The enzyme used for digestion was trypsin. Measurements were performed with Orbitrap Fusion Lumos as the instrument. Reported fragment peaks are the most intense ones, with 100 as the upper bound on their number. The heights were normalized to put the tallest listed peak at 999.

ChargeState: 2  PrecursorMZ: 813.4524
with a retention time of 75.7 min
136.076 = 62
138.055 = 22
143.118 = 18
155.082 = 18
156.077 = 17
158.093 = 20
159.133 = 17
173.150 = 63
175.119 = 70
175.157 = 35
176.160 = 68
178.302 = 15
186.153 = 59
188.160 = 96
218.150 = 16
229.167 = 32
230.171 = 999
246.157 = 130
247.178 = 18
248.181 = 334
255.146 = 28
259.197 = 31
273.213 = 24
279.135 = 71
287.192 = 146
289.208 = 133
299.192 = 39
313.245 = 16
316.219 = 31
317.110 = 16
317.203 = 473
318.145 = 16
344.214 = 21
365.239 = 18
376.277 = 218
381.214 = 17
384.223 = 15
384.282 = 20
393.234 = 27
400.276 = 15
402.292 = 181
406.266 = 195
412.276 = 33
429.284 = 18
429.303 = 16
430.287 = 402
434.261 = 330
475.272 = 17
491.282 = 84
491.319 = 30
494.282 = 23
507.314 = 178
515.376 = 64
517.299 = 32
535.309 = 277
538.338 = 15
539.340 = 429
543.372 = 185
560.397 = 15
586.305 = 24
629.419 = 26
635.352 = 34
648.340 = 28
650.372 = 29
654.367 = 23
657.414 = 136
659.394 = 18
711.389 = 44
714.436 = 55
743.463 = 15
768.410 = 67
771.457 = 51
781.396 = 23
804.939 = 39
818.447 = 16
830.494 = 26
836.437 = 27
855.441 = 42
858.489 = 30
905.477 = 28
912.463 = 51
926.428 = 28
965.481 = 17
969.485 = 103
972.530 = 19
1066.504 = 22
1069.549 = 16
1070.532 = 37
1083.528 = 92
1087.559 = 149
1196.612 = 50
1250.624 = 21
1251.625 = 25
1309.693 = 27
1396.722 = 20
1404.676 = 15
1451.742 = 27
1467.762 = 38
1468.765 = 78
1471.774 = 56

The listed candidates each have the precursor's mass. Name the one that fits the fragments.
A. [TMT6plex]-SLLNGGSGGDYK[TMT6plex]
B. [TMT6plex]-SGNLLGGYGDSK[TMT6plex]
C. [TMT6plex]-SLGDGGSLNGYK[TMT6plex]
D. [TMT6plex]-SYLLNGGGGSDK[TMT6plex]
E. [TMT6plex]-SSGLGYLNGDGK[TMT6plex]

A
Count of matched b and y ions: 21 for A, 9 for B, 8 for C, 5 for D and 4 for E.

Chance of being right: 99%
Peak labels: 136.076 (imm. Y), 230.171 (cleaved tag), 289.208 (a1), 317.110 (int. SGGD), 317.203 (b1), 376.277 (y1), 402.292 (a2), 412.276 (b2-H2O), 430.287 (b2), 515.376 (a3), 539.340 (y2), 543.372 (b3), 629.419 (a4), 654.367 (y3), 657.414 (b4), 711.389 (y4), 714.436 (b5), 743.463 (a6), 768.410 (y5), 771.457 (b6), 804.939 (p-NH3++), 830.494 (a7), 855.441 (y6), 858.489 (b7), 912.463 (y7), 969.485 (y8), 972.530 (b9), 1066.504 (y9-NH3), 1069.549 (b10-H2O), 1070.532 (b10-NH3), 1083.528 (y9), 1087.559 (b10), 1196.612 (y10), 1250.624 (b11), 1251.625 (b11 M+1), 1309.693 (y11)